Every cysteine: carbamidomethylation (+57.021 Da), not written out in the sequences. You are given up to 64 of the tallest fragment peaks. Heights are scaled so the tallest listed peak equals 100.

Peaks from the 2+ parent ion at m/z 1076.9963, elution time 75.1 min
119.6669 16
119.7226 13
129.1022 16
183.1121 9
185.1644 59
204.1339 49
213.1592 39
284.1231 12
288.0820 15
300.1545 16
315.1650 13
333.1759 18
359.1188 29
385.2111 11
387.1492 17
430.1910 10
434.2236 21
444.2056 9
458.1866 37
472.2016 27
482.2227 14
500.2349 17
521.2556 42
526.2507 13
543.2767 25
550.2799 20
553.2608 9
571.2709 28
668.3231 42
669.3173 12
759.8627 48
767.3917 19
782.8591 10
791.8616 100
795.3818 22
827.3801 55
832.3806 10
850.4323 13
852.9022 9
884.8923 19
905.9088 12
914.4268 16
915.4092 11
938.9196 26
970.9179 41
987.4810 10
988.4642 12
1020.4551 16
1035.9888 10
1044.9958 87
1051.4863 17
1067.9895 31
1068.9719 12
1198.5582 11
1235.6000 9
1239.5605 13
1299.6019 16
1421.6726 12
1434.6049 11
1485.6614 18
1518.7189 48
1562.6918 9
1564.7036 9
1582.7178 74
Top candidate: IVGDDAPGETFHM(+15.99)VFSTEGK (prob. 99%)
Formula: C94H141N23O33S
Theoretical neutral mass: 2151.9783 Da
Precursor mass error: -0.1 ppm
Share of listed intensity explained: 81%
Backbone bonds with an ion: 16 of 19
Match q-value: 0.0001
Protein match: Ferredoxin--NADP reductase, chloroplastic (AXG93_3612s1120, A0A176WBD1)
Location: 107-126
Measured neutral mass: 2151.978 Da
Stretches of unproven order: G3-D4, G8-E9, G19-K20
Labelled peaks: [(204.1339, "y2"), (333.1759, "y3"), (434.2236, "y4"), (521.2556, "y5"), (767.3917, "y7"), (914.4268, "y8"), (1051.4863, "y9"), (1198.5582, "y10"), (1299.6019, "y11"), (1582.7178, "y14"), (791.8616, "y14(2+)"), (827.3801, "y15(2+)"), (884.8923, "y16(2+)"), (970.9179, "y18(2+)"), (1020.4551, "y19(2+)"), (213.1592, "b2"), (385.2111, "b4"), (500.2349, "b5"), (571.2709, "b6"), (668.3231, "b7"), (1239.5605, "b12"), (1485.6614, "b14"), (129.1022, "y1-H2O"), (315.1650, "y3-H2O"), (850.4323, "y8-CH4SO"), (987.4810, "y9-CH4SO"), (1235.6000, "y11-CH4SO"), (1421.6726, "y13-CH4SO"), (1518.7189, "y14-CH4SO"), (1564.7036, "y14-H2O"), (759.8627, "y14-CH4SO(2+)"), (782.8591, "y14-H2O(2+)"), (795.3818, "y15-CH4SO(2+)"), (938.9196, "y18-CH4SO(2+)"), (482.2227, "b5-H2O"), (553.2608, "b6-H2O"), (185.1644, "a2"), (543.2767, "a6"), (1044.9958, "parent-CH4SO(2+)"), (1067.9895, "parent-H2O(2+)"), (284.1231, "int. DAP"), (288.0820, "int. GDD"), (359.1188, "int. GDDA"), (387.1492, "int. VGDD")]

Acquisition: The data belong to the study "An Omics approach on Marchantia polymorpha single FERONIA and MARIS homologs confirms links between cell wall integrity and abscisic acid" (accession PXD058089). The sample was sourced from Marchantia polymorpha. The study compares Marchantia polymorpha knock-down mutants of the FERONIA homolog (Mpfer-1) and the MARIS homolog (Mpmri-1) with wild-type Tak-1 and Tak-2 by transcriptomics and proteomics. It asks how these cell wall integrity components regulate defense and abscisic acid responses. Sample details: run type: fraction series; material: thallus with rhizoids; pooled conditions: Tak-1, Tak-2, Mpfer-1, Mpmri-1; extract: strong cation exchange fractionation; fraction: SCX fraction 7. For digestion, trypsin was used. Instrument: Q Exactive Plus; fragmentation: HCD.